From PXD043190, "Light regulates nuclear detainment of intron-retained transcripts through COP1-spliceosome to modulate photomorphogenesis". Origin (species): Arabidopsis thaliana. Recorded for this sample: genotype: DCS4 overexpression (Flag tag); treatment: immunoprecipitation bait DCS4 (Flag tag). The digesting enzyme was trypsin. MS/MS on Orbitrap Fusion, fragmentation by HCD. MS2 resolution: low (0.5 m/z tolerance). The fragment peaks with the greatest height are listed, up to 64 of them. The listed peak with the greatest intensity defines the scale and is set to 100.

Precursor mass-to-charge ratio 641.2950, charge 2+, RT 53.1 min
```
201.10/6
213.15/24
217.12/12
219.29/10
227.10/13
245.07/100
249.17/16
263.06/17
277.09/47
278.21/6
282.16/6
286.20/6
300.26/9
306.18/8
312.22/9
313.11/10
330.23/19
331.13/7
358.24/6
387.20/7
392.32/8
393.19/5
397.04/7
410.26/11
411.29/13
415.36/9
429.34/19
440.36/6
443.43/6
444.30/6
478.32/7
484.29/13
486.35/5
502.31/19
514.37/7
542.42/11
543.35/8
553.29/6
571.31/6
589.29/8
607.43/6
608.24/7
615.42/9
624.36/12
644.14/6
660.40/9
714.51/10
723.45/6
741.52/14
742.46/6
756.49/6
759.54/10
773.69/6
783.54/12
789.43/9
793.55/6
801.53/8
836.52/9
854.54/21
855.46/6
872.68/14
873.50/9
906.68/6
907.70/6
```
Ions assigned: y2 (263.06) | y3 (410.26) | b2 (213.15) | b3 (300.26) | b4 (429.34) | b5 (542.42) | b7 (714.51) | b8 (801.53) | y2-H2O (245.07) | b4-H2O (411.29) | b8-H2O (783.54) | b9-H2O (854.54) | a5 (514.37) | b9-H2O 13C (855.46)
Rank 1: VISELGDSAFED
How sure: near certain
Mods: none | Error: -1.4 ppm | Explained intensity: 37% | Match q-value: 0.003 | Neutral mass: 1280.575 Da | Cleavage: one end was not made by the enzyme